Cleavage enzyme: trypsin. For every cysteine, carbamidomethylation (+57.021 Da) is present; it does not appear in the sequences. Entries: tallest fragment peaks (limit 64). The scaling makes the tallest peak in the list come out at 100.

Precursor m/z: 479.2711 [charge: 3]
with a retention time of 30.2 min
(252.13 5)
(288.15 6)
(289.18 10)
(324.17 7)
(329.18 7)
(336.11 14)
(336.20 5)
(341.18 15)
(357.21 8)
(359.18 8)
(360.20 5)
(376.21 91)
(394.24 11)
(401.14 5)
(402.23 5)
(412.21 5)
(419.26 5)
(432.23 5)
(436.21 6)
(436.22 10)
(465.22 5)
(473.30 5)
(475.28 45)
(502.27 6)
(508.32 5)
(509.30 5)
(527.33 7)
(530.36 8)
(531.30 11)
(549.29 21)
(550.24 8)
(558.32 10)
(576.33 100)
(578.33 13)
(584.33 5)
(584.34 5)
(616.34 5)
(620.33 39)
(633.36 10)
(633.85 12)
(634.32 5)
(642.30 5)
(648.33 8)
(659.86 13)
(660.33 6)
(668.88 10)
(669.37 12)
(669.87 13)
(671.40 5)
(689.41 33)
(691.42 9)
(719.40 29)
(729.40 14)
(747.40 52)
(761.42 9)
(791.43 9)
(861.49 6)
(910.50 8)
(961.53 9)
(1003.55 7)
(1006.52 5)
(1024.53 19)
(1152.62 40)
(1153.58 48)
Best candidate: VALKDGYLTVSAAK
Estimated confidence: very strong
Matched intensity: 56%; Backbone bonds with an ion: 10 of 13; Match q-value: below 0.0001; Observed mass: 1434.791 Da
Peak assignments:
- y_3, 289.18
- internal VSAA, 329.18
- y_7-H2O(2+), 336.20
- internal LKD, 357.21
- y_4-NH3, 359.18
- y_4, 376.21
- y_5, 475.28
- b_5-H2O, 509.30
- y_6-H2O, 558.32
- y_6, 576.33
- b_6, 584.34
- y_12(2+), 633.36
- y_13-H2O(2+), 659.86
- y_13(2+), 668.88
- y_7-H2O, 671.40
- y_7, 689.41
- a_7, 719.40
- b_7, 747.40
- b_9, 961.53
- y_10-H2O, 1006.52
- y_10, 1024.53
- y_11, 1152.62